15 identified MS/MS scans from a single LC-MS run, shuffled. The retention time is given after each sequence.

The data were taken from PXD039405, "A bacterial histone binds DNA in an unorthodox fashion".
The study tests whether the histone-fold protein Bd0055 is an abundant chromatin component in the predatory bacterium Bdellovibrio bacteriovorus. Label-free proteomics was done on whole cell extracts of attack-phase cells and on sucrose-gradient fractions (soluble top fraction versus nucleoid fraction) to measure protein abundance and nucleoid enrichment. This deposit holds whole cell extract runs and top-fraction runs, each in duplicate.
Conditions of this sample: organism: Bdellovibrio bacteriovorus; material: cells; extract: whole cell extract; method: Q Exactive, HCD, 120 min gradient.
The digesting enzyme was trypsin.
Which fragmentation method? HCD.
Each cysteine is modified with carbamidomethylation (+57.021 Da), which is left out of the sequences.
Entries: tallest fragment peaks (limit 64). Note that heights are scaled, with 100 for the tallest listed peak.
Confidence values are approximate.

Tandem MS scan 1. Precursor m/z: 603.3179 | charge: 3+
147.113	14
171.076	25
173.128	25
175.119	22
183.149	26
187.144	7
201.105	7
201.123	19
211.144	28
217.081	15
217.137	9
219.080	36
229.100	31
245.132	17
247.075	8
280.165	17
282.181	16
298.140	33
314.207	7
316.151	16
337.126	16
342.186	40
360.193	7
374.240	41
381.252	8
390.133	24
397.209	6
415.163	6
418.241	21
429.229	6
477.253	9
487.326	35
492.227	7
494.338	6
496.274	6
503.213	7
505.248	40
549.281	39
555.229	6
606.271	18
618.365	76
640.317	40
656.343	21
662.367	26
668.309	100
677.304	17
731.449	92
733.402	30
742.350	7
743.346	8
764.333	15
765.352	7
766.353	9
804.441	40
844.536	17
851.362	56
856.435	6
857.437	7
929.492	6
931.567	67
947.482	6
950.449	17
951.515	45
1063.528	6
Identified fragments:
175.119 y1+
217.081 b2+
298.140 b3-H2O+
314.207 int(TVL)
316.151 b3+
418.241 y4+
429.229 b4+
549.281 y5+
662.367 y6+
733.402 y7+
804.441 y8+
857.437 b9+
951.515 y9+
First choice: DTVLSGGNIFAALMTAAR (confidence 99%)
Recorded at 142.9 min

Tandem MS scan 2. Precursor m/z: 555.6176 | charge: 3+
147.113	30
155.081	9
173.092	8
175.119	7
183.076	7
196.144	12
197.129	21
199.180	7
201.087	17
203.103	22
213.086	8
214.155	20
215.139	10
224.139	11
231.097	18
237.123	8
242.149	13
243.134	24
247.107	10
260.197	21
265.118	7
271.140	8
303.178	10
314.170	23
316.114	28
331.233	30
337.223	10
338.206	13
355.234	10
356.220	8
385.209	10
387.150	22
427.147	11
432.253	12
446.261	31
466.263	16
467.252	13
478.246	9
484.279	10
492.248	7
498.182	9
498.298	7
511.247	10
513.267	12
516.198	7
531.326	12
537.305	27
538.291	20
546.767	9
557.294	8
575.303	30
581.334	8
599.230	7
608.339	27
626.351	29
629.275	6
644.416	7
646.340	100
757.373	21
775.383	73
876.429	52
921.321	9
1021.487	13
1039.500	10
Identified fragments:
147.113 y1+
173.092 int(EA-CO)
183.076 int(EA-H2O)
201.087 int(EA)
203.103 int(TE-CO)
213.086 int(TE-H2O)
214.155 a2+
215.139 int(LE-CO)
224.139 b2-H2O+
231.097 int(TE)
237.123 int(YT-CO)
242.149 b2+
243.134 int(LE)
247.107 int(YT-H2O)
260.197 y2+
265.118 int(YT)
314.170 int(LEA)
316.114 int(AED)
331.233 y3+
337.223 b3-H2O+
338.206 b3-NH3+
355.234 b3+
356.220 int(LLE)
385.209 int(LEAA)
387.150 int(AEDA)
446.261 y4+
466.263 b4-H2O+
467.252 b4-NH3+
484.279 b4+
511.247 y9-H2O++
537.305 b5-H2O+
538.291 b5-NH3+
546.767 y10-H2O++
557.294 y5-H2O+
575.303 y5+
608.339 b6-H2O+
626.351 b6+
646.340 y6+
757.373 y7-H2O+
775.383 y7+
876.429 y8+
1021.487 y9-H2O+
1039.500 y9+
First choice: QLLEAAYTEAEDALK (confidence 99%)
Recorded at 126.0 min

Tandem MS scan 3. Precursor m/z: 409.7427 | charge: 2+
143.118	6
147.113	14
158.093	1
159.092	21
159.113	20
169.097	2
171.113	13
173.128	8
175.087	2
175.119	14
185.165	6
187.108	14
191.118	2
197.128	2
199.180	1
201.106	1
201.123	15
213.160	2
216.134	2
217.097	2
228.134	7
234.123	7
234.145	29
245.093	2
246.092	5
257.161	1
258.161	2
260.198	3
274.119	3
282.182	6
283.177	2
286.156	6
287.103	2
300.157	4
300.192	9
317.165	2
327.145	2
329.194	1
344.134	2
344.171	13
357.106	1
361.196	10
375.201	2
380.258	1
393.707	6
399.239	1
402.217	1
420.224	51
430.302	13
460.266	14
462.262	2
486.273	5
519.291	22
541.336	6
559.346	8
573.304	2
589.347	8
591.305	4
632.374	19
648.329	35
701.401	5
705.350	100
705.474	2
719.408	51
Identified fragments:
147.113 y1+
159.092 immonium W
159.113 a2+
169.097 b2-H2O+
173.128 int(SL-CO)
185.165 int(LV-CO)
187.108 b2+
201.123 int(SL)
213.160 int(LV)
216.134 y2-H2O+
234.145 y2+
258.161 int(VW-CO)
274.119 int(WS)
282.182 b3-H2O+
286.156 int(VW)
300.192 b3+
399.239 int(LVW)
402.217 y3-H2O+
420.224 y3+
486.273 int(SLVW)
519.291 y4+
632.374 y5+
701.401 y6-H2O+
719.408 y6+
First choice: VSLVWSK (confidence 99%)
Probable second peptide in the scan: LGGMVWR, 2+, precursor 409.72. Ions: b2+ 171.113, y1+ 175.119, b3+ 228.134, y2+ 361.196, y3+ 460.266, y4+ 591.305, y5+ 648.329, y6+ 705.350
Recorded at 82.6 min

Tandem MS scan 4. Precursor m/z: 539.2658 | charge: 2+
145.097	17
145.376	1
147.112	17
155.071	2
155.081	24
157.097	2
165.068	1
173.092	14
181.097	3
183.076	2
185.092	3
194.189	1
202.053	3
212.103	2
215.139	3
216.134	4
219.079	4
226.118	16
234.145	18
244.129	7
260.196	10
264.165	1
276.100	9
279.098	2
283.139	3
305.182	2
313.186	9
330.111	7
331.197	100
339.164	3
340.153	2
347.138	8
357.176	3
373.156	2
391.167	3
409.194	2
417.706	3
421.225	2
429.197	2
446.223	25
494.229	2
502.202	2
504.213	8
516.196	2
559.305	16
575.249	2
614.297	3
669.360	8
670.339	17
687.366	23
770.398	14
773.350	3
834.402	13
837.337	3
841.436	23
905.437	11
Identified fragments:
145.097 a2+
147.112 y1+
155.081 b2-H2O+
157.097 int(PS-CO)
173.092 b2+
185.092 int(PS)
216.134 a3+
219.079 int(AM[Oxidation])
226.118 b3-H2O+
234.145 y2+
244.129 b3+
276.100 int(M[Oxidation]Q)
313.186 y3-H2O+
331.197 y3+
347.138 int(AM[Oxidation]Q)
357.176 int(QID)
373.156 b4-H2O+
391.167 b4+
409.194 y7-NH3++
417.706 y7++
429.197 y4-NH3+
446.223 y4+
504.213 int(M[Oxidation]QID)
559.305 y5+
614.297 b6-H2O+
669.360 y6-H2O+
670.339 y6-NH3+
687.366 y6+
770.398 y7-CH4SO+
834.402 y7+
841.436 y8-CH4SO+
905.437 y8+
First choice: ATAM[Oxidation]QIDPSK (confidence 99%)
Recorded at 40.6 min

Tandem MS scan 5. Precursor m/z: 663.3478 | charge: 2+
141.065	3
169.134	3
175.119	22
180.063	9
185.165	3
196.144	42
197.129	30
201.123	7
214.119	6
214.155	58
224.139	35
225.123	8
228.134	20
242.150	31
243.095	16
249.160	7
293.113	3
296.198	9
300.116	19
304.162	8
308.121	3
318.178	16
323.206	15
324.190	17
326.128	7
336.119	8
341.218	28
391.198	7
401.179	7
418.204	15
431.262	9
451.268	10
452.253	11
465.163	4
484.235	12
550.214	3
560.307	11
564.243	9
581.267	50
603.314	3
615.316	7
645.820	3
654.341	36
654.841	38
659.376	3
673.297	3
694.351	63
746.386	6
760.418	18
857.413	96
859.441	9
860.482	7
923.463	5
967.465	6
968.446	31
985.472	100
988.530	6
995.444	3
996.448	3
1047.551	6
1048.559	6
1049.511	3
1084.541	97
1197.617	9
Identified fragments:
175.119 y1+
214.155 a2+
224.139 b2-H2O+
225.123 b2-NH3+
228.134 int(VQ)
242.150 b2+
304.162 y2+
323.206 b3-H2O+
324.190 b3-NH3+
341.218 b3+
391.198 int(VQY)
401.179 y3-NH3+
418.204 y3+
451.268 b4-H2O+
452.253 b4-NH3+
484.235 y7-H2O++
564.243 y4-NH3+
581.267 y4+
615.316 b5-NH3+
654.341 parent-H2O++
654.841 parent-H2O++ 13C
694.351 y5+
857.413 y6+
967.465 y7-H2O+
968.446 y7-NH3+
985.472 y7+
1084.541 y8+
1197.617 y9+
First choice: QLVQYLYNER (confidence 99%)
Probable second peptide in the scan: DGYEVTVEINGK, 2+, precursor 662.33. Ions: y3+ 318.178, b3+ 336.119, y4+ 431.262, b4+ 465.163, y5+ 560.307, y7+ 760.418, y9+ 988.530
Recorded at 93.5 min

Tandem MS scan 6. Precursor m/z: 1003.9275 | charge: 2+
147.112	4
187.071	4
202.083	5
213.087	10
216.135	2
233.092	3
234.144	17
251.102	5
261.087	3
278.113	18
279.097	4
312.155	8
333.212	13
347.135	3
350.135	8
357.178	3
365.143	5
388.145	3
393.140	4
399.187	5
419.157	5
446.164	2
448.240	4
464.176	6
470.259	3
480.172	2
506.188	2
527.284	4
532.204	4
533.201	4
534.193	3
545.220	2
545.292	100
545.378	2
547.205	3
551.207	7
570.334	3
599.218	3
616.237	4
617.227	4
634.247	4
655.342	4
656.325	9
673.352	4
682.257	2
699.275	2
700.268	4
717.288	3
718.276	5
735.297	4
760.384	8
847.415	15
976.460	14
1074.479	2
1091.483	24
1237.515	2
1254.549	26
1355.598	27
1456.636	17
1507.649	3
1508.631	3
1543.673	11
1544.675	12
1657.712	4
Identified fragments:
147.112 y1+
187.071 b2+
202.083 int(NS)
213.087 int(PD)
216.135 y2-H2O+
234.144 y2+
251.102 int(DY-CO)
278.113 int(YN)
279.097 int(DY)
312.155 int(PDV)
333.212 y3+
347.135 int(YNS-H2O)
350.135 b3+
365.143 int(YNS)
393.140 int(DYN)
399.187 int(PDVS)
446.164 b4-H2O+
448.240 y4+
464.176 b4+
480.172 int(DYNS)
527.284 y5-H2O+
533.201 b5-H2O+
545.292 y5+
551.207 b5+
634.247 b6-H2O+
655.342 y6-H2O+
656.325 y6-NH3+
673.352 y6+
735.297 b7-H2O+
760.384 y7+
847.415 y8+
976.460 y9+
1091.483 y10+
1237.515 y11-NH3+
1254.549 y11+
1355.598 y12+
1456.636 y13+
1543.673 y14+
1544.675 y14+ 13C
1657.712 y15+
First choice: ADYNSTTYDESSQPDVSK (confidence 99%)
Recorded at 63.8 min

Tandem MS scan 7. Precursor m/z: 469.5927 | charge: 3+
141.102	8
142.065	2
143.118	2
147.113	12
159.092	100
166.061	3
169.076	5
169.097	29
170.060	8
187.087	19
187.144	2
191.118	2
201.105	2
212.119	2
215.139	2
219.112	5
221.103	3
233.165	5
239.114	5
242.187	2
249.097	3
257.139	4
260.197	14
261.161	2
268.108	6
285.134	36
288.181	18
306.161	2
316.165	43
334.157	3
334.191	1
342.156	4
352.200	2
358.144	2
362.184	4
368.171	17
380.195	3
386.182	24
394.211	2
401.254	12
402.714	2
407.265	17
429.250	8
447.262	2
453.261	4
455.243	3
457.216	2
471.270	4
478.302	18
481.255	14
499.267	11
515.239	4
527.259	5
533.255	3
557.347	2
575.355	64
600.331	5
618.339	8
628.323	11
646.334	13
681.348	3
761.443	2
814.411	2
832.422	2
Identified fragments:
141.102 int(PA-CO)
147.113 y1+
159.092 immonium W
169.097 int(PA)
187.144 int(TI-CO)
191.118 int(AF-CO)
215.139 int(TI)
219.112 int(AF)
221.103 int(HT-H2O)
233.165 int(IF-CO)
239.114 int(HT)
242.187 y2-H2O+
257.139 a2+
260.197 y2+
261.161 int(IF)
285.134 b2+
288.181 y5++
306.161 int(FW-CO)
316.165 int(PAF)
334.157 int(FW)
352.200 int(HTI)
368.171 b3-H2O+
386.182 b3+
407.265 y3+
429.250 int(PAFL)
471.270 a4+
478.302 y4+
481.255 b4-H2O+
499.267 b4+
575.355 y5+
618.339 a5+
628.323 b5-H2O+
646.334 b5+
First choice: FHTIFWPAFLK (confidence 99%)
Recorded at 126.3 min

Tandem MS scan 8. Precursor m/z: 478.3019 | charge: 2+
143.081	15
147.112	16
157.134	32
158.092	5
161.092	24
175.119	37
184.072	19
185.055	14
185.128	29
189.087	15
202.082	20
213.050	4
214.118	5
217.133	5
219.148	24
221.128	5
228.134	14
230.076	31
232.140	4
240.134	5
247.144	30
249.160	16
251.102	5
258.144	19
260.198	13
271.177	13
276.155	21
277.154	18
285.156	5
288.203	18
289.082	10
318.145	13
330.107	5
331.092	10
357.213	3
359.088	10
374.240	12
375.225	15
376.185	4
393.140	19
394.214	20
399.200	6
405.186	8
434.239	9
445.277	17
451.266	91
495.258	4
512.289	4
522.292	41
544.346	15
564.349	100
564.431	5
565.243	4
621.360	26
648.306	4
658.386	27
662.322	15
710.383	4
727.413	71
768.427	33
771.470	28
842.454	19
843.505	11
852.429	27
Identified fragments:
147.112 y1+
157.134 a2+
185.128 b2+
260.198 y2+
285.156 int(NVA)
357.213 y3-NH3+
374.240 y3+
399.200 int(NVAN)
445.277 y4+
544.346 y5+
564.349 b6-H2O+
658.386 y6+
771.470 y7+
First choice: LALNVANIK (confidence 95%)
Recorded at 86.7 min

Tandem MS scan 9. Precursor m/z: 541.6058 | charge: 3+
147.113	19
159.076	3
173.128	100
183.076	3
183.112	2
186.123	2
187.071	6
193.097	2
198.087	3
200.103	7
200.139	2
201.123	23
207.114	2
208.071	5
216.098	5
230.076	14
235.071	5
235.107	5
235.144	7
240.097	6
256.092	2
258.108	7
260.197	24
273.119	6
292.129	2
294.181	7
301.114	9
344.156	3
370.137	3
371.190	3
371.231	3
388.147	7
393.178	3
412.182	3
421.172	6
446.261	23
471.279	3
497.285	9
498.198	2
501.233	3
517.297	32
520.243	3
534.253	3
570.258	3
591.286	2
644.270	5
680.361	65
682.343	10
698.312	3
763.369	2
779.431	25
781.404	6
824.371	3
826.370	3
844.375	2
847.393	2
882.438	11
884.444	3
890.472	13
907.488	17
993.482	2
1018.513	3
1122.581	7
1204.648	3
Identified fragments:
147.113 y1+
159.076 int(AS)
173.128 a2+
183.112 b2-H2O+
187.071 int(DA)
198.087 int(SQ-H2O)
201.123 b2+
207.114 int(YA-CO)
216.098 int(SQ)
230.076 int(GGD)
235.107 int(YA)
240.097 int(AGE-H2O)
258.108 int(AGE)
260.197 y2+
292.129 int(YAG)
301.114 int(GGDA)
344.156 int(SQQ)
371.190 int(AGEL)
371.231 y3-H2O+
412.182 b5-H2O+
421.172 int(YAGE)
446.261 y4+
501.233 b6+
517.297 y5+
680.361 y6+
698.312 b8-H2O+
779.431 y7+
826.370 b9-H2O+
844.375 b9+
907.488 y8+
1018.513 y9-NH3+
1122.581 y10+
First choice: SIGGDASQQVYAGELK (confidence 99%)
Recorded at 83.0 min

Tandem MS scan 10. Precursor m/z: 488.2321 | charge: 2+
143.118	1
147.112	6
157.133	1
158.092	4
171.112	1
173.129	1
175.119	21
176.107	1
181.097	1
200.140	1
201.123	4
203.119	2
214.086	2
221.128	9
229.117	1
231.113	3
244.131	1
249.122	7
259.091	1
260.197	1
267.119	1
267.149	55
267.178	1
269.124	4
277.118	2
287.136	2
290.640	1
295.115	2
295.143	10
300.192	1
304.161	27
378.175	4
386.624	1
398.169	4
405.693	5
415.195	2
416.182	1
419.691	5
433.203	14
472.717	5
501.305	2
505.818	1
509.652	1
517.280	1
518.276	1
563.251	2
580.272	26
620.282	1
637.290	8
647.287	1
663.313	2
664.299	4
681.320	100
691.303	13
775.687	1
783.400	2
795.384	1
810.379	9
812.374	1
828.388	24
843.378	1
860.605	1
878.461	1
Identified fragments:
158.092 y1-NH3+
175.119 y1+
221.128 int(FT-CO)
231.113 int(FT-H2O)
249.122 int(FT)
259.091 int(EE)
267.149 a2+
277.118 int(FE)
287.136 y2-NH3+
290.640 y4++
295.143 b2+
304.161 y2+
405.693 y6-H2O++
415.195 y3-H2O+
433.203 y3+
563.251 y4-NH3+
580.272 y4+
663.313 y5-H2O+
664.299 y5-NH3+
681.320 y5+
810.379 y6-H2O+
828.388 y6+
First choice: FFTFEER (confidence 99%)
Recorded at 97.3 min

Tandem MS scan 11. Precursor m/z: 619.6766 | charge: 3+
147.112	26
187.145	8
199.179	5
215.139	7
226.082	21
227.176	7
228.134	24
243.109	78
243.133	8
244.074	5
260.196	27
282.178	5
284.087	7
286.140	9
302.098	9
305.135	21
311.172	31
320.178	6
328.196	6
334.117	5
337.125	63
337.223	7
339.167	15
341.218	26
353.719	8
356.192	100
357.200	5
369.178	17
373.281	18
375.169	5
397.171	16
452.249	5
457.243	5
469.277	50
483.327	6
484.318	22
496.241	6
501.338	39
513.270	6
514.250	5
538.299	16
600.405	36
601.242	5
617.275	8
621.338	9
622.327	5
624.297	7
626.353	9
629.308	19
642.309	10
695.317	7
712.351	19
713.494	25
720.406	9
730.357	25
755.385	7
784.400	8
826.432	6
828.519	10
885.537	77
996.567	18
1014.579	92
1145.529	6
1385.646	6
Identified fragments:
147.112 y1+
187.145 y3++
199.179 int(II-CO)
215.139 int(TI)
226.082 b2-NH3+
227.176 int(II)
228.134 int(VQ)
243.109 b2+
243.133 int(IE)
260.196 y2+
284.087 int(EGD-H2O)
286.140 int(GDL)
302.098 int(EGD)
328.196 a3+
339.167 b3-NH3+
341.218 int(LVQ)
356.192 b3+
373.281 y3+
375.169 int(ICT)
452.249 b4-NH3+
469.277 b4+
483.327 y4-H2O+
484.318 y4-NH3+
501.338 y4+
600.405 y5+
629.308 b5+
712.351 b6-H2O+
713.494 y6+
730.357 b6+
828.519 y7+
885.537 y8+
996.567 y9-H2O+
1014.579 y9+
First choice: NQIICTIEGDLVQILK (confidence 99%)
Recorded at 142.2 min

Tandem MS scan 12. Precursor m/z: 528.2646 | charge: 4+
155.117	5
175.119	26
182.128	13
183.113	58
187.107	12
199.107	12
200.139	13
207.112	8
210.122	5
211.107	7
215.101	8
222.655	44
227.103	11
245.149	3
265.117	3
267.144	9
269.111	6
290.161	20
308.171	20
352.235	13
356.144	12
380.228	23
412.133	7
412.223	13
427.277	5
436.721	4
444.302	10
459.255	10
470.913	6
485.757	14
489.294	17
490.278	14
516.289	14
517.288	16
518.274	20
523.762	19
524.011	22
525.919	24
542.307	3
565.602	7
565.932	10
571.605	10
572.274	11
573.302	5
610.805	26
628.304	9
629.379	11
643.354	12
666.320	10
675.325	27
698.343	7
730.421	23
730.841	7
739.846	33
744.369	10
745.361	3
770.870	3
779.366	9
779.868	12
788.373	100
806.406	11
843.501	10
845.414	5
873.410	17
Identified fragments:
175.119 y1+
199.107 int(PE-CO)
200.139 a2+
210.122 b2-H2O+
211.107 b2-NH3+
222.655 y3++
227.103 int(PE)
265.117 int(YT)
267.144 b3-H2O+
308.171 int(GLH)
356.144 int(PEE)
380.228 b4-H2O+
412.223 y6++
427.277 y3-NH3+
444.302 y3+
485.757 y7++
517.288 b5-H2O+
518.274 b5-NH3+
523.762 parent-H2O++++
524.011 parent-NH3++++
525.919 y12+++
542.307 y4-NH3+
571.605 y13+++
610.805 y9++
628.304 y15+++
643.354 y5-NH3+
666.320 y10-H2O++
675.325 y10++
730.841 y11-H2O++
739.846 y11++
744.369 b7-NH3+
779.366 y12-H2O++
779.868 y12-NH3++
788.373 y12++
806.406 y6-NH3+
873.410 b8-NH3+
First choice: QVGLHPEEYSFYTDLRR (confidence 99%)
Recorded at 94.4 min

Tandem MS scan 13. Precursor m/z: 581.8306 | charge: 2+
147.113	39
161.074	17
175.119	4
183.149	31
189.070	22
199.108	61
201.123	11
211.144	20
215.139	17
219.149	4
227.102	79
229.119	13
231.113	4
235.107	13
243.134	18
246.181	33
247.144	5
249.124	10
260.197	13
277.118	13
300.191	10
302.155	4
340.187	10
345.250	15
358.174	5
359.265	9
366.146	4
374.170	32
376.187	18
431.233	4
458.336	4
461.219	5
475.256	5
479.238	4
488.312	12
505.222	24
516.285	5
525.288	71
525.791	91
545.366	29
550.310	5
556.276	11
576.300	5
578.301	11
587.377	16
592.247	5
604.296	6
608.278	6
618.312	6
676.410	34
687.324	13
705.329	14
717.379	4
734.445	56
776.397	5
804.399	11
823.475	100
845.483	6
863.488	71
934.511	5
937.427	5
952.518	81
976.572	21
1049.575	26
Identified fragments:
147.113 y1+
183.149 a2+
199.108 int(PE-CO)
201.123 int(SL)
211.144 b2+
227.102 int(PE)
246.181 y2+
249.124 int(EF-CO)
277.118 int(EF)
300.191 int(SLV)
340.187 b3+
345.250 y3+
366.146 int(FMS)
374.170 int(PEF)
431.233 int(MSLV)
458.336 y4+
516.285 y9-H2O++
525.288 y9++
525.791 y9++ 13C
545.366 y5+
592.247 int(PEFMS)
676.410 y6+
705.329 b6+
823.475 y7+
934.511 y8-H2O+
952.518 y8+
1049.575 y9+
First choice: LPEFMSLVVK (confidence 99%)
Recorded at 127.1 min

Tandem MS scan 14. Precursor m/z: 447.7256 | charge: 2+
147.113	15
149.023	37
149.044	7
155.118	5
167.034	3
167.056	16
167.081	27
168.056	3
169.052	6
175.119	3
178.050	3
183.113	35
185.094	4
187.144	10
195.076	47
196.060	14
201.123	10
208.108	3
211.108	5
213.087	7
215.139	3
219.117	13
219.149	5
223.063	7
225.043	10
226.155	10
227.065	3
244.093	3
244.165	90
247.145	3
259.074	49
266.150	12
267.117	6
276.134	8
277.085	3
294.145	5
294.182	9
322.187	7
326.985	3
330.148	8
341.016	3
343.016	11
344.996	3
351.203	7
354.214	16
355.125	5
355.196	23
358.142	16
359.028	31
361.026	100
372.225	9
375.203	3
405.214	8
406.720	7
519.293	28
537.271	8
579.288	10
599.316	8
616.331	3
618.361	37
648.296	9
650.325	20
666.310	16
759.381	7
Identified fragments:
147.113 y1+
213.087 b2-CH4SO+
226.155 y2-H2O+
244.165 y2+
259.074 b2-H2O+
277.085 b2+
354.214 y3-H2O+
355.196 y3-NH3+
358.142 b3-H2O+
372.225 y3+
375.203 int(VFQ)
519.293 y4+
618.361 y5+
First choice: EM[Oxidation]VFQPK (confidence 90%)
Recorded at 50.6 min

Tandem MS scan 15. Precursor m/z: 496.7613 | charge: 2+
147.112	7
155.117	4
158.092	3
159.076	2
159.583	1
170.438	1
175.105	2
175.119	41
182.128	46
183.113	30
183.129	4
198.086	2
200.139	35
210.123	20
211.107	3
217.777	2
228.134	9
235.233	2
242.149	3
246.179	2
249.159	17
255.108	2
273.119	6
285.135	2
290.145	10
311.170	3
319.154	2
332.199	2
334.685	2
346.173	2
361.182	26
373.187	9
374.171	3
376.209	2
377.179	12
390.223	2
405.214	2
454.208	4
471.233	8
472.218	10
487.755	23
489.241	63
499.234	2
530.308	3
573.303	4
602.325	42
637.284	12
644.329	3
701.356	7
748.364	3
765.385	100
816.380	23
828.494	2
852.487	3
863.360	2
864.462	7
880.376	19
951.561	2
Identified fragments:
158.092 y1-NH3+
175.119 y1+
200.139 a2+
210.123 b2-H2O+
211.107 b2-NH3+
228.134 b2+
242.149 int(IQ)
273.119 y2-NH3+
290.145 y2+
361.182 y3+
373.187 b3-H2O+
374.171 b3-NH3+
405.214 int(YIQ)
471.233 y4-H2O+
472.218 y4-NH3+
487.755 parent-H2O++
489.241 y4+
602.325 y5+
748.364 y6-NH3+
765.385 y6+
864.462 y7+
First choice: QVYIQADR (confidence 99%)
Recorded at 52.0 min